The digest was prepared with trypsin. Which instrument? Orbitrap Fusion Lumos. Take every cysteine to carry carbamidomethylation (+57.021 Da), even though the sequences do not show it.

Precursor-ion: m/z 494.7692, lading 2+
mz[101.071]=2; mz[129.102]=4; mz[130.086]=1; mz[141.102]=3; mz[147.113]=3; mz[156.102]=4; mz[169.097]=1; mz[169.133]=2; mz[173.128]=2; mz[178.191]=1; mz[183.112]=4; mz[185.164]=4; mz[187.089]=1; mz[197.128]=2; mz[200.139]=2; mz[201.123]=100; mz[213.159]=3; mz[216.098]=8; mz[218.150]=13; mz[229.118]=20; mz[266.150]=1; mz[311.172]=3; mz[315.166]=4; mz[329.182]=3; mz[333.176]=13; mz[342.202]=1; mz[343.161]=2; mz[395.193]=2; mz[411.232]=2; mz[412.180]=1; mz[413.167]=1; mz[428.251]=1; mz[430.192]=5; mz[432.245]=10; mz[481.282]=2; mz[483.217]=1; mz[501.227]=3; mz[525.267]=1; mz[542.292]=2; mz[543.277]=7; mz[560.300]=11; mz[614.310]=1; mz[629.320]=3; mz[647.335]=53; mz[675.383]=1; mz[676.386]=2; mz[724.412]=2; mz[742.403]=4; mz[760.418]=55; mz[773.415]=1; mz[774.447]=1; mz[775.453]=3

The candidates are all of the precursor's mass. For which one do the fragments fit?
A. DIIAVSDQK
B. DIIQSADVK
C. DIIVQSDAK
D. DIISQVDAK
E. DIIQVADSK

Which one? D, DIISQVDAK.

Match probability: 0.99
Annotation: 101.071 Imm-Q, 129.102 y1-H2O, 130.086 y1-NH3, 147.113 y1, 200.139 y2-H2O, 201.123 a2, 216.098 SQ internal, 218.150 y2, 229.118 b2, 311.172 ISQ-H2O internal, 315.166 y3-H2O, 329.182 ISQ internal, 333.176 y3, 342.202 b3, 343.161 QVD internal, 428.251 y8-H2O²⁺, 430.192 SQVD internal, 432.245 y4, 542.292 y5-H2O, 543.277 y5-NH3, 560.300 y5, 629.320 y6-H2O, 647.335 y6, 742.403 y7-H2O, 760.418 y7